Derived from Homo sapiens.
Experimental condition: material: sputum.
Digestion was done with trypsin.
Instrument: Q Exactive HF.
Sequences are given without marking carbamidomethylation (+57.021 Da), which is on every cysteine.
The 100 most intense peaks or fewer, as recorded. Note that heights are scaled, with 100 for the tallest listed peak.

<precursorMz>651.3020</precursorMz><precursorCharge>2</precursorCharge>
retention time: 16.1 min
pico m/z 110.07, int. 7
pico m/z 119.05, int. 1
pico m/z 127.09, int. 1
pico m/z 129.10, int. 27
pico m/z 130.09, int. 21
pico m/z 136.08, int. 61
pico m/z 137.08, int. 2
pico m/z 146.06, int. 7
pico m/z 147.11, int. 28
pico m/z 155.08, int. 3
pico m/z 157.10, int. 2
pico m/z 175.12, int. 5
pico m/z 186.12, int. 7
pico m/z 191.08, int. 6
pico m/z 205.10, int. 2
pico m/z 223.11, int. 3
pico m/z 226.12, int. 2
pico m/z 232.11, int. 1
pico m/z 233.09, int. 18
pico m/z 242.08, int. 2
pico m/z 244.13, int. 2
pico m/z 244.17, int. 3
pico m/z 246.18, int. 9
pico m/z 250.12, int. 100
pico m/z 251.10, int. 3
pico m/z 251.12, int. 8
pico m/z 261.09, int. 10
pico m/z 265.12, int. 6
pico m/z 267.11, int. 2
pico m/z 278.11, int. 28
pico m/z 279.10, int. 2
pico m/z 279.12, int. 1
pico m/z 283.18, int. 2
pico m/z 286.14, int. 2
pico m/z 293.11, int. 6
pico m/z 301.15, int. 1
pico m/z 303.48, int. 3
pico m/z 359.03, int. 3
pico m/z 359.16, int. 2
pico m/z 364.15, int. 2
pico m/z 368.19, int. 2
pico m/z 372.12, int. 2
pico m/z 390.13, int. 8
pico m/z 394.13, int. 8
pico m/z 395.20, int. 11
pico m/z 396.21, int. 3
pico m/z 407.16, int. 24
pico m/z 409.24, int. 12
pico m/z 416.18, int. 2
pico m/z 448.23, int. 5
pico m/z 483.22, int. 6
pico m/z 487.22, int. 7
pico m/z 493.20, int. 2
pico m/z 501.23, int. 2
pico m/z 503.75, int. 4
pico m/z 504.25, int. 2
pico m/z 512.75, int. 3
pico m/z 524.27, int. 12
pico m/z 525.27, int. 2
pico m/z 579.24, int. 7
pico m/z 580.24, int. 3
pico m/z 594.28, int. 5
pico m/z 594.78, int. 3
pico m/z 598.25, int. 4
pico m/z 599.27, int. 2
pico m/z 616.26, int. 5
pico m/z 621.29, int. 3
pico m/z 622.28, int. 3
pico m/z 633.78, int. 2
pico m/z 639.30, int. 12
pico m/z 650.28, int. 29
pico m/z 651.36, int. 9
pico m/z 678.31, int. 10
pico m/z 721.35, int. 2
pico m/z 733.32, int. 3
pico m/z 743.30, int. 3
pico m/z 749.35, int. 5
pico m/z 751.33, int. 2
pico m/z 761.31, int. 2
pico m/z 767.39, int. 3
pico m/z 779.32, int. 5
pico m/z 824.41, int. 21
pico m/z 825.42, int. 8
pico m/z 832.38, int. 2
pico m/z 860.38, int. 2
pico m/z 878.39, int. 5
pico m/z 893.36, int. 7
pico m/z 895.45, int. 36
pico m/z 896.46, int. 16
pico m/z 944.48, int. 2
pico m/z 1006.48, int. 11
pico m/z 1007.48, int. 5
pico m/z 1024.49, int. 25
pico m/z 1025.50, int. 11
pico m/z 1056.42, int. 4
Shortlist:
1. NYEAGKDDYVK - confident, 99%
Modifications: none
Elemental formula: C57H84N14O21
Monoisotopic mass: 1300.5935 Da
Share of listed intensity explained: 73%
Backbone bonds with an ion: 10 of 10
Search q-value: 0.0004
Protein match: Glutathione S-transferase P (GSTP1, P09211)
Taxon: Homo sapiens
Cleavage: one end was not made by the enzyme
Order taken from the database: none
Peak annotations: y1-H2O 129.10; y1-NH3 130.09; Imm-Y 136.08; Imm-Y iso1 137.08; y1 147.11; int GK 186.12; int KD 244.13; y2 246.18; a2 250.12; int DY-CO 251.10; a2 iso1 251.12; b2-NH3 261.09; int YE-CO 265.12; b2 278.11; int DY 279.10; b2 iso1 279.12; int YE 293.11; int GKD 301.15; int KDD 359.16; int YEA 364.15; b3-NH3 390.13; int DDY 394.13; b3 407.16; y3 409.24; int GKDD 416.18; y8++ 448.23; int DDYV 493.20; y9-H2O++ 503.75; y9-H2O++ iso1 504.25; y9++ 512.75; y4 524.27; y4 iso1 525.27; y10++ 594.28; y10++ iso1 594.78; y5-H2O 621.29; y5 639.30; b7-NH3 761.31; y6 767.39; y7 824.41; y7 iso1 825.42; b8 893.36; y8 895.45; y8 iso1 896.46; y9-H2O 1006.48; y9 1024.49; y9 iso1 1025.50; b9 1056.42